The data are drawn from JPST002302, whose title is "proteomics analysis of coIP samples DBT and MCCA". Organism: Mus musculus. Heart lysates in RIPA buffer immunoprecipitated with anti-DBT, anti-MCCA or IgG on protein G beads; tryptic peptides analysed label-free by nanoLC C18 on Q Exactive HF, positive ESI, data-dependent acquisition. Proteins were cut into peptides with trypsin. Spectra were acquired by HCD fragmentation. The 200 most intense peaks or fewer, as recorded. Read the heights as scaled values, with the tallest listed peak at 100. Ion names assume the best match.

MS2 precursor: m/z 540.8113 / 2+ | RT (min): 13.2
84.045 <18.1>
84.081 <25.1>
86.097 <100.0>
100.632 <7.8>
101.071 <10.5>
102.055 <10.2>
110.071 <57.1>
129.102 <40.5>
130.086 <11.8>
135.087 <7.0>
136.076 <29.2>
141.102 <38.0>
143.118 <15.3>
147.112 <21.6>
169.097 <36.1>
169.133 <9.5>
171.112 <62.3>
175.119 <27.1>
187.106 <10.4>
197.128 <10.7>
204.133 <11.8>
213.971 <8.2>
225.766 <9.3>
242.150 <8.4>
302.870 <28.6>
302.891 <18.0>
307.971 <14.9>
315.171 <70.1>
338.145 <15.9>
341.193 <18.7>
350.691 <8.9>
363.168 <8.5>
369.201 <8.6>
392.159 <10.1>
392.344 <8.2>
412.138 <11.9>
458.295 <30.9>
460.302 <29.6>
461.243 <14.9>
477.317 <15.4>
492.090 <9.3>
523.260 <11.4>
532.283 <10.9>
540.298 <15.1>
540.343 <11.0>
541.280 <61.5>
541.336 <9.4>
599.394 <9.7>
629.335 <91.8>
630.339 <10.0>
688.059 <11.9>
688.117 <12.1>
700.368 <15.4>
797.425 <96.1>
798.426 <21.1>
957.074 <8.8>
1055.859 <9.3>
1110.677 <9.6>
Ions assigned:
m/z 175.119: y1+ +R
m/z 461.243: y4+ +AQS
m/z 532.283: y5+ +A
m/z 629.335: y6+ +P
m/z 315.171: y6++
m/z 700.368: y7+ +A
m/z 350.691: y7++
m/z 797.425: y8+ +P
m/z 171.112: b2+ +VA
m/z 143.118: a2+
m/z 141.102: int(PA-CO)
m/z 169.097: int(PA)
m/z 84.045: imm. Q-NH3
m/z 86.097: imm. L/I
m/z 101.071: imm. Q
m/z 630.339: y6+ iso1
m/z 798.426: y8+ iso1
Possible identities:
1) VALPAPAAQSR 0.99
Molecular formula: C47H81N15O14 | Precursor mass error: -0.6 ppm | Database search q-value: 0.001 | Protein: Papilin (Papln, Q9EPX2) | Organism: Mus musculus | Order taken from the database: V1-A2, A8-S10